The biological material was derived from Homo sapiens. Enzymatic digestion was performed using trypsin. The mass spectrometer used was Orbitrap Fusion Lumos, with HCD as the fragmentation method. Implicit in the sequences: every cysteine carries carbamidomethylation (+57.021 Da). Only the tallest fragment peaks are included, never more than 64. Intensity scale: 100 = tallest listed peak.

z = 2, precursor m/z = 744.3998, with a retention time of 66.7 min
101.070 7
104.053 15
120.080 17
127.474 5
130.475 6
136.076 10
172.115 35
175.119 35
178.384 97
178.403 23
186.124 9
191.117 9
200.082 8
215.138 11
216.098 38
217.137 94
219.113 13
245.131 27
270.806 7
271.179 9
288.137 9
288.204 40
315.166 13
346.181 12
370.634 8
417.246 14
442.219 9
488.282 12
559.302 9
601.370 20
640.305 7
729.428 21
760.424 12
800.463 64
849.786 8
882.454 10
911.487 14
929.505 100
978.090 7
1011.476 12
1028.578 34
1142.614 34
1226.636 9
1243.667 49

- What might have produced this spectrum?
  MITNVEAQLAEIR
ID confidence: 0.99

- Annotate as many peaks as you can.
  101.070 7 Q immonium
104.053 15 M immonium
120.080 17 ?
127.474 5 ?
130.475 6 ?
136.076 10 ?
172.115 35 ?
175.119 35 y1
178.384 97 ?
178.403 23 ?
186.124 9 ?
191.117 9 ?
200.082 8 ?
215.138 11 IT internal
216.098 38 TN internal
217.137 94 a2
219.113 13 ?
245.131 27 b2
270.806 7 ?
271.179 9 y2-NH3
288.137 9 ?
288.204 40 y2
315.166 13 TNV internal
346.181 12 b3
370.634 8 ?
417.246 14 y3
442.219 9 b4-H2O
488.282 12 y4
559.302 9 ?
601.370 20 y5
640.305 7 ?
729.428 21 y6
760.424 12 ?
800.463 64 y7
849.786 8 ?
882.454 10 ?
911.487 14 y8-H2O
929.505 100 y8
978.090 7 ?
1011.476 12 ?
1028.578 34 y9
1142.614 34 y10
1226.636 9 y11-NH3
1243.667 49 y11

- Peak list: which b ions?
  b2 and b3.

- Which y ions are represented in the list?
  y1, y2, y3, y4, y5, y6, y7, y8, y9, y10 and y11.

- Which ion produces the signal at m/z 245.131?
  It is b2 at m/z 245.131: the first 2 residues (MI), charge 1+.